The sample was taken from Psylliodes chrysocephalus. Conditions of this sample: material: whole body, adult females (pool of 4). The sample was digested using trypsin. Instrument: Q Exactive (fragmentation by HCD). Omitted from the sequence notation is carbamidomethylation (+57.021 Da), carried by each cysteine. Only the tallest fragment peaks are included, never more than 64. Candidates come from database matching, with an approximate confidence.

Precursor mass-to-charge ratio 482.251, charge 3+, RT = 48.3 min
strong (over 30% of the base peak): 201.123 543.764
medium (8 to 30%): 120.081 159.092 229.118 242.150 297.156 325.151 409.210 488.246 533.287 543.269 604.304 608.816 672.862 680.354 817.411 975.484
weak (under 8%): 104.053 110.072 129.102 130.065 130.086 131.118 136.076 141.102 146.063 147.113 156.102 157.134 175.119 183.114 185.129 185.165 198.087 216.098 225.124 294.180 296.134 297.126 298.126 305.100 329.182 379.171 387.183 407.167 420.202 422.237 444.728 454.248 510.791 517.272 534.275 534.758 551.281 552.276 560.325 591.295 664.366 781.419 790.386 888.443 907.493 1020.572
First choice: DIIQSAHFLNMR
Estimated probability: 0.99
Modifications: none; Elemental formula: C63H101N19O18S; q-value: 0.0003; Protein match: Adenosylhomocysteinase (PSYICH_LOCUS6316, A0A9P0CPD8); Residues: 282-293; Organism: Psylliodes chrysocephalus; Residues the ladder does not order: D1-I2, N10-M11
Peaks accounted for: {"immonium M": 104.053, "immonium H": 110.072, "immonium F": 120.081, "y1": 175.119, "int QS-H2O": 198.087, "a2": 201.123, "int QS": 216.098, "b2": 229.118, "int IQ": 242.150, "int SAH": 296.134, "int IQS": 329.182, "y6++": 409.210, "y3": 420.202, "y7++": 444.728, "y8++": 488.246, "y4": 533.287, "y9-H2O++": 543.269, "y9-NH3++": 543.764, "y9++": 552.276, "y10++": 608.816, "y5": 680.354, "y6": 817.411, "y7": 888.443, "y8": 975.484}